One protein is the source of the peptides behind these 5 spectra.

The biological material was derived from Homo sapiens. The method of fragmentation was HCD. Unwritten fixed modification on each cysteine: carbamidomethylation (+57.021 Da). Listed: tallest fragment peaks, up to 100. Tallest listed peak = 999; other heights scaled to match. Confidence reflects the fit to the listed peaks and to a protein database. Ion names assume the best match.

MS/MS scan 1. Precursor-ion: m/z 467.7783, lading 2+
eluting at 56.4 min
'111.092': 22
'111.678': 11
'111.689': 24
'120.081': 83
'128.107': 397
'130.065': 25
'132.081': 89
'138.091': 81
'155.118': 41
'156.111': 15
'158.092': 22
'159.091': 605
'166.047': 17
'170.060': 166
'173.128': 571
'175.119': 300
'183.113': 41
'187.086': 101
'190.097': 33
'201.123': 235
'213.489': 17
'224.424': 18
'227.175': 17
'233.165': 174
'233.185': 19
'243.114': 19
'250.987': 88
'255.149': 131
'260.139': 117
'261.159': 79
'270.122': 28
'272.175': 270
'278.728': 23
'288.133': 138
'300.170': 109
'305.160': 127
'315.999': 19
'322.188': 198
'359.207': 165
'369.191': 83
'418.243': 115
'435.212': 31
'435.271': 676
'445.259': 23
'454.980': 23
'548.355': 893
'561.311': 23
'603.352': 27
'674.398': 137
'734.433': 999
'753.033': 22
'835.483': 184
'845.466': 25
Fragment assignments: 120.081 [Imm-F], 158.092 [y1-NH3], 159.091 [Imm-W], 173.128 [a2], 175.119 [y1], 183.113 [b2-H2O], 201.123 [b2], 227.175 [int. IL], 233.165 [int. LF-CO], 260.139 [int. TW-CO], 261.159 [int. LF], 270.122 [int. TW-H2O], 272.175 [int. WI-CO], 288.133 [int. TW], 300.170 [int. WI], 305.160 [y2-NH3], 322.188 [y2], 359.207 [a3], 369.191 [b3-H2O], 418.243 [y6++], 435.271 [y3], 548.355 [y4], 734.433 [y5], 835.483 [y6]
What it could be:
#1 VTWILFR: high

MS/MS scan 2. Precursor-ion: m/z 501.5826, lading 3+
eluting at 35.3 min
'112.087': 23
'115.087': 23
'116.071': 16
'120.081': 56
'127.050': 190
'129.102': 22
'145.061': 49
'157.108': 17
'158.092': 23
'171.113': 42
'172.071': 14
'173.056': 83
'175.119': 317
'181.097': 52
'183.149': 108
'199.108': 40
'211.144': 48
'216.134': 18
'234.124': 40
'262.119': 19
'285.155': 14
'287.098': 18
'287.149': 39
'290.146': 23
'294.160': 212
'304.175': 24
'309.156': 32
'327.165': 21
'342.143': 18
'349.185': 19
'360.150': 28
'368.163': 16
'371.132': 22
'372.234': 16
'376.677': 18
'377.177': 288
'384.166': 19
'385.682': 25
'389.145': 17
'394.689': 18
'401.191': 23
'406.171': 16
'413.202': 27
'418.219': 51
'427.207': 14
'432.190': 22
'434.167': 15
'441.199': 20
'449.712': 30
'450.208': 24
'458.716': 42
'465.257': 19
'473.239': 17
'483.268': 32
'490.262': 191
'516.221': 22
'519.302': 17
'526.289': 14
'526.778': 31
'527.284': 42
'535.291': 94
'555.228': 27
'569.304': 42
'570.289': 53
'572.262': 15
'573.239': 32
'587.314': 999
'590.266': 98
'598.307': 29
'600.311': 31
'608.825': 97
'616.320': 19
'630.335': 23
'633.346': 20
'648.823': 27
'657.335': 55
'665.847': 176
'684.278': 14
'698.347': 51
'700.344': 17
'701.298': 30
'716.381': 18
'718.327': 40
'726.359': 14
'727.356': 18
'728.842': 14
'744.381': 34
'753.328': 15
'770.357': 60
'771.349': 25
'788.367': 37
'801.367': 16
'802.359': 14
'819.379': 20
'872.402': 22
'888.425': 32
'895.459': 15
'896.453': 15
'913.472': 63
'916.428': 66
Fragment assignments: 112.087 [Imm-R-NH3], 120.081 [Imm-F], 145.061 [a2], 157.108 [y1-H2O], 158.092 [y1-NH3], 171.113 [int. PT-CO], 173.056 [b2], 175.119 [y1], 181.097 [int. PT-H2O], 183.149 [int. PL-CO], 199.108 [int. PT], 211.144 [int. PL], 234.124 [int. NF-CO], 262.119 [int. NF], 285.155 [y5-H2O++], 287.098 [b3], 290.146 [y2], 294.160 [y5++], 304.175 [int. FR], 309.156 [int. PTQ-H2O], 327.165 [int. PTQ], 349.185 [y6-H2O++], 360.150 [y3-NH3], 377.177 [y3], 385.682 [b7-H2O++], 394.689 [b7++], 406.171 [a4], 413.202 [int. PLSD], 418.219 [int. NFR], 434.167 [b4], 449.712 [b8-H2O++], 450.208 [b8-NH3++], 458.716 [b8++], 473.239 [y4-NH3], 483.268 [int. RPTQ], 490.262 [y4], 526.289 [y9-H2O++], 526.778 [y9-NH3++], 535.291 [y9++], 569.304 [y5-H2O], 570.289 [y5-NH3], 572.262 [b5-H2O], 573.239 [b5-NH3], 587.314 [y5], 590.266 [b5], 600.311 [y10-NH3++], 608.825 [y10++], 657.335 [y11-NH3++], 665.847 [y11++], 698.347 [y6-NH3], 770.357 [b7-H2O], 771.349 [b7-NH3], 788.367 [b7], 888.425 [a8], 895.459 [y8-H2O], 896.453 [y8-NH3], 913.472 [y8], 916.428 [b8]
What it could be:
#1 GDNFRPTQPLSDR: high

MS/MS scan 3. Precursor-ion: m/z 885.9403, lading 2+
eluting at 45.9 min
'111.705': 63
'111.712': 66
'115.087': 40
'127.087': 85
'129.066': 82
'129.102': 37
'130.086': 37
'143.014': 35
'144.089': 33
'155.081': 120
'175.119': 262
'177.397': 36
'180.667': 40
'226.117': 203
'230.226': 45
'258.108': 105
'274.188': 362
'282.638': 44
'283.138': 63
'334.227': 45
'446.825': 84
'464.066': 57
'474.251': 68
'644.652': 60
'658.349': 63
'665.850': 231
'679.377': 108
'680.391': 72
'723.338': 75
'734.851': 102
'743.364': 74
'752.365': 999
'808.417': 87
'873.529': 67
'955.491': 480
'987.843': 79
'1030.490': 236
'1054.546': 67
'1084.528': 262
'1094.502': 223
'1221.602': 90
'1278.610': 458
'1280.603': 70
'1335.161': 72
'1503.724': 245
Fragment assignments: 127.087 [a2], 155.081 [b2], 175.119 [y1], 226.117 [int. PQ], 274.188 [y2], 283.138 [int. PQG], 679.377 [y5], 743.364 [y12-H2O++], 752.365 [y12++], 808.417 [y6], 955.491 [y7], 1084.528 [y8], 1221.602 [y9], 1278.610 [y10], 1503.724 [y12]
What it could be:
#1 GPLPQGHEFELYEVR: high

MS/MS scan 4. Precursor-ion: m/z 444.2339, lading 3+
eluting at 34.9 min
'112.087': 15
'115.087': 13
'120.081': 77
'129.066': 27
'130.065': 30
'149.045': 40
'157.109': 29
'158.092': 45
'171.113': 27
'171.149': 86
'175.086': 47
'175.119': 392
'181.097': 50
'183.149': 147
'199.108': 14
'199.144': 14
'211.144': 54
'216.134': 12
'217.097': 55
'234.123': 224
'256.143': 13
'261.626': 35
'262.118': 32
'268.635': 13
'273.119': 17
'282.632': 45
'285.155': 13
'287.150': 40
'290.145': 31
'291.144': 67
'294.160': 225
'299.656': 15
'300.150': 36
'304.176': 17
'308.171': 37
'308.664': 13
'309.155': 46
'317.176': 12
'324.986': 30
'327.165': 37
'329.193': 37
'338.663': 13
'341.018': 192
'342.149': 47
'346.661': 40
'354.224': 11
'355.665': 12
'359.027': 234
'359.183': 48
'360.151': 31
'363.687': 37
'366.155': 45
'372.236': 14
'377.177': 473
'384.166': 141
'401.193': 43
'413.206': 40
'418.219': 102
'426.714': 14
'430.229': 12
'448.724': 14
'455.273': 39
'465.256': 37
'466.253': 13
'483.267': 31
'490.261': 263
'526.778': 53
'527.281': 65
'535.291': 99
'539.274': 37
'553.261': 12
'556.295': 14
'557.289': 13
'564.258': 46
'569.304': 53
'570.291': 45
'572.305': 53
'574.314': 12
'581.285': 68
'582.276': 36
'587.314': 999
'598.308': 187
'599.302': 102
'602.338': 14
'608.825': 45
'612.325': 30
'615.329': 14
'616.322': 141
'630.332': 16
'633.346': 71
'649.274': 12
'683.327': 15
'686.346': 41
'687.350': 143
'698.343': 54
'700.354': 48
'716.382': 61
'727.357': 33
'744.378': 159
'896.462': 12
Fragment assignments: 112.087 [Imm-R-NH3], 120.081 [Imm-F], 157.109 [y1-H2O], 158.092 [y1-NH3], 171.113 [int. PT-CO], 175.119 [y1], 181.097 [int. PT-H2O], 183.149 [int. PL-CO], 199.108 [int. PT], 211.144 [int. PL], 234.123 [a2], 262.118 [b2], 273.119 [y2-NH3], 285.155 [y5-H2O++], 290.145 [y2], 294.160 [y5++], 299.656 [b5-H2O++], 300.150 [b5-NH3++], 304.176 [int. FR], 308.664 [b5++], 309.155 [int. PTQ-H2O], 327.165 [int. PTQ], 360.151 [y3-NH3], 363.687 [b6-H2O++], 377.177 [y3], 401.193 [b3-NH3], 413.206 [int. PLSD], 418.219 [b3], 448.724 [y8-NH3++], 483.267 [int. RPTQ], 490.261 [y4], 526.778 [y9-NH3++], 527.281 [y9-NH3++ M+1], 535.291 [y9++], 569.304 [y5-H2O], 570.291 [y5-NH3], 587.314 [y5], 598.308 [b5-H2O], 608.825 [y10++], 616.322 [b5], 698.343 [y6-NH3], 716.382 [a6], 727.357 [b6-NH3], 744.378 [b6]
What it could be:
#1 NFRPTQPLSDR: high

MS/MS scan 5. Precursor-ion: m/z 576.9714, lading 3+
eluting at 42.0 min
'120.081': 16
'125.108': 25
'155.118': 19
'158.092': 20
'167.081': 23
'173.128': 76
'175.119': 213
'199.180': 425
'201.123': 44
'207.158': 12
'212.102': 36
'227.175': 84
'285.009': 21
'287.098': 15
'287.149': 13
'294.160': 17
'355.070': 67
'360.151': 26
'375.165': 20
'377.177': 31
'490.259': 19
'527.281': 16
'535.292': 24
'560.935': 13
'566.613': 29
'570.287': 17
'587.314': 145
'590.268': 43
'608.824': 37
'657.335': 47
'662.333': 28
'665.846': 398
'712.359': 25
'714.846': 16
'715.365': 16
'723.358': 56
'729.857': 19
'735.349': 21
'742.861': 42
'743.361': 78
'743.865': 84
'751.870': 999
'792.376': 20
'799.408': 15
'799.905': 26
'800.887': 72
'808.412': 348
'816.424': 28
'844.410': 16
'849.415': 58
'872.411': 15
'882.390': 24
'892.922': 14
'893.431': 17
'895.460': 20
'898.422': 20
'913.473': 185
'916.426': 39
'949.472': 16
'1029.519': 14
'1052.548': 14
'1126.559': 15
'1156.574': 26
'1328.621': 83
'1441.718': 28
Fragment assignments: 120.081 [Imm-F], 158.092 [y1-NH3], 173.128 [int. LS-CO], 175.119 [y1], 199.180 [a2], 201.123 [int. LS], 227.175 [b2], 287.098 [int. GDN], 294.160 [y5++], 360.151 [y3-NH3], 377.177 [y3], 490.259 [y4], 535.292 [y9++], 570.287 [y5-NH3], 587.314 [y5], 608.824 [y10++], 657.335 [y11-NH3++], 665.846 [y11++], 714.846 [y12-NH3++], 715.365 [y6], 723.358 [y12++], 742.861 [y13-H2O++], 743.361 [y13-NH3++], 743.865 [y13-NH3++ M+1], 751.870 [y13++], 799.408 [b7-NH3], 799.905 [y14-NH3++], 808.412 [y14++], 895.460 [y8-H2O], 1052.548 [y9-NH3]
What it could be:
#1 ILGDNFRPTQPLSDR: high

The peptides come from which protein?
Carbonic anhydrase-related protein (CA8, P35219).

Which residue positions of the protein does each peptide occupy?
GPLPQGHEFELYEVR (102-116), VTWILFR (231-237), ILGDNFRPTQPLSDR (269-283), GDNFRPTQPLSDR (271-283), NFRPTQPLSDR (273-283).

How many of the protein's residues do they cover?
They cover 37 of 290 residues (13%).